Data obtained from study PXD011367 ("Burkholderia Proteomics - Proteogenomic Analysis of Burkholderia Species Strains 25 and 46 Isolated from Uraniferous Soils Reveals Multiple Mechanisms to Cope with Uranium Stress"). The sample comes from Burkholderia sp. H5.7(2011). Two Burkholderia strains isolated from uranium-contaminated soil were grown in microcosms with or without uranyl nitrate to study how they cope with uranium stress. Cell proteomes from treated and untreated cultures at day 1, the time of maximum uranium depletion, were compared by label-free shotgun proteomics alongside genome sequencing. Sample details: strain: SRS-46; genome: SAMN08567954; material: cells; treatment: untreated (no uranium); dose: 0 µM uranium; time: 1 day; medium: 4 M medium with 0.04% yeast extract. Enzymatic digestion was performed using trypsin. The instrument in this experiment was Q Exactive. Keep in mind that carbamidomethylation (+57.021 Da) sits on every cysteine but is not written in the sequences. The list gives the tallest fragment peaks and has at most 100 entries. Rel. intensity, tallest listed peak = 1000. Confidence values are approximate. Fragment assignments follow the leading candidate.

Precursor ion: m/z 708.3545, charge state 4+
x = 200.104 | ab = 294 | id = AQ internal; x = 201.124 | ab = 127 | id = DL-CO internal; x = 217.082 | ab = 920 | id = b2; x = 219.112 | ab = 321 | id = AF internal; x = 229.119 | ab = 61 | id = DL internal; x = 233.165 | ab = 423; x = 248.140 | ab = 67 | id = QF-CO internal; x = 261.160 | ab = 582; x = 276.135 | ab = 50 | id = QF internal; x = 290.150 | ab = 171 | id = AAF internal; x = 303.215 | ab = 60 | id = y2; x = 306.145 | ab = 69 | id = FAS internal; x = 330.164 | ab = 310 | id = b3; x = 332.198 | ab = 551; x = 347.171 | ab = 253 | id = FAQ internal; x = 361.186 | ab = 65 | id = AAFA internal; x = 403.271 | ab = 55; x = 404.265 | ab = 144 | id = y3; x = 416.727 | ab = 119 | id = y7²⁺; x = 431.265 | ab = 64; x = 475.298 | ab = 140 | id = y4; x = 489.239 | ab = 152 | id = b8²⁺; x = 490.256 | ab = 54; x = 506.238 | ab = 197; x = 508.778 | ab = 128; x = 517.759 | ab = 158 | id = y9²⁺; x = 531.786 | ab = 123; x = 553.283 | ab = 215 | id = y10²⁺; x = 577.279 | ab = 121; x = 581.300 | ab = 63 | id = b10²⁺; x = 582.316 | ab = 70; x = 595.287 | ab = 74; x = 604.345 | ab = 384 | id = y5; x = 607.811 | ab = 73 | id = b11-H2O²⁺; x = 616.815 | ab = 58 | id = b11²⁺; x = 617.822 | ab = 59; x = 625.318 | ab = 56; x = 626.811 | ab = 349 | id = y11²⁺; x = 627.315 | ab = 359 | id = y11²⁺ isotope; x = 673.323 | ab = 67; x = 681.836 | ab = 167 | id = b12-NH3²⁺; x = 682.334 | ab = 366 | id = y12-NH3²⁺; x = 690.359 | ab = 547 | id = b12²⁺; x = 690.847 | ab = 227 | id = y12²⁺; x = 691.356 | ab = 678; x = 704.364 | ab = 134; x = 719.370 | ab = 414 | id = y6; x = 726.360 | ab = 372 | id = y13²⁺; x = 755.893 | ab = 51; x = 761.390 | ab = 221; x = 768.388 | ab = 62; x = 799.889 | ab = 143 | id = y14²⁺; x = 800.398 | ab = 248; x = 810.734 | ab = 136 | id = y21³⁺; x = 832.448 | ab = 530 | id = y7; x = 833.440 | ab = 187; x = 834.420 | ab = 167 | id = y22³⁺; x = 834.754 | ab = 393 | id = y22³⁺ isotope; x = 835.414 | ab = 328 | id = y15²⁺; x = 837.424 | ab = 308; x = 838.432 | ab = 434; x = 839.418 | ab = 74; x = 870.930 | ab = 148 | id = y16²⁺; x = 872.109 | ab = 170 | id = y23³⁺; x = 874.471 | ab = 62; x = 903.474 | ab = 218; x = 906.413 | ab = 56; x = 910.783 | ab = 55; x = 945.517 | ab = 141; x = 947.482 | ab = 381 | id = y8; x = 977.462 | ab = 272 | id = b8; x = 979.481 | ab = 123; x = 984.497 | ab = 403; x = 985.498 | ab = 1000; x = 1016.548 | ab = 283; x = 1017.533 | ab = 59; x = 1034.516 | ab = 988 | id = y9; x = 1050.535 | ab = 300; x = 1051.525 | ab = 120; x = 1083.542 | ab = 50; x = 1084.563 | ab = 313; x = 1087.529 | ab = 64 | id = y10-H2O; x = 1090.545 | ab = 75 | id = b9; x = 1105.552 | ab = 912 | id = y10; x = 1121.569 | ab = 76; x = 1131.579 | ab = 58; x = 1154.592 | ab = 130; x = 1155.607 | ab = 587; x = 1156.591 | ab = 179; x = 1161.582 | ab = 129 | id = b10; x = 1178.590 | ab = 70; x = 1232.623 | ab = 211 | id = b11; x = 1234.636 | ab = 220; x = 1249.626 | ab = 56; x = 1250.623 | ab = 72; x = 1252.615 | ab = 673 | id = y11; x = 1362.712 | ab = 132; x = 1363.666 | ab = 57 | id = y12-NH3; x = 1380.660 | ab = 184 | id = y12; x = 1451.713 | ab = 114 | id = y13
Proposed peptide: TDLAQYRELAAFAQFASDLDEATRK (99%)
Error: -1.6 ppm
Explained intensity: 57%
Cleavages seen: 19 of 24
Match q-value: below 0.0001
Order not fixed by the main ion series: T1-D2, Q5-E8, R24-K25
Probable second peptide in the scan: FLAVFFPAAEFR/2 at m/z 707.88, with b2 261.160, b3 332.198, b4 431.265, y7 837.424, y8 984.497, y10 1154.592